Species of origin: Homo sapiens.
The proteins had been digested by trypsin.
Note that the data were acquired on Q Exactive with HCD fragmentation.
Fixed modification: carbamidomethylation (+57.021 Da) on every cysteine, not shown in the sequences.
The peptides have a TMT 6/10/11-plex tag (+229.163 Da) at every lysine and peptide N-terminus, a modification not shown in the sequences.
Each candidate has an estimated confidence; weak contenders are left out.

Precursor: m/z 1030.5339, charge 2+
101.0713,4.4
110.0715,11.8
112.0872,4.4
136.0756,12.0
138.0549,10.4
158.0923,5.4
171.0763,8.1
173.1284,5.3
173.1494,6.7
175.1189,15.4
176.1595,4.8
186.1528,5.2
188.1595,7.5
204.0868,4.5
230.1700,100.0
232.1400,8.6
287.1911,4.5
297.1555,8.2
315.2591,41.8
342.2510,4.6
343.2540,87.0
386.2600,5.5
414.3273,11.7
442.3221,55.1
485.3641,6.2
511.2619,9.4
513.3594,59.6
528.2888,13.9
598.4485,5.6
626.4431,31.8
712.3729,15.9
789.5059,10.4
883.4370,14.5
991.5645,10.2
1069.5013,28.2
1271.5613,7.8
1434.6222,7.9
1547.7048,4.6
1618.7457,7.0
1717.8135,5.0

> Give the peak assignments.
101.0713 [immonium Q], 112.0872 [immonium R-NH3], 136.0756 [immonium Y], 158.0923 [y1-NH3], 175.1189 [y1], 230.1700 [tag ion], 232.1400 [y2], 297.1555 [int PAQ], 315.2591 [a1], 343.2540 [b1], 414.3273 [a2], 442.3221 [b2], 485.3641 [a3], 511.2619 [y5-NH3], 513.3594 [b3], 528.2888 [y5], 598.4485 [a4], 626.4431 [b4], 712.3729 [y7], 789.5059 [b5], 883.4370 [y9], 991.5645 [b7], 1069.5013 [y11], 1271.5613 [y13], 1434.6222 [y14], 1547.7048 [y15], 1618.7457 [y16], 1717.8135 [y17]

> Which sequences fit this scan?
LVALYSDGEGNPSPAQGR (prob. 0.99)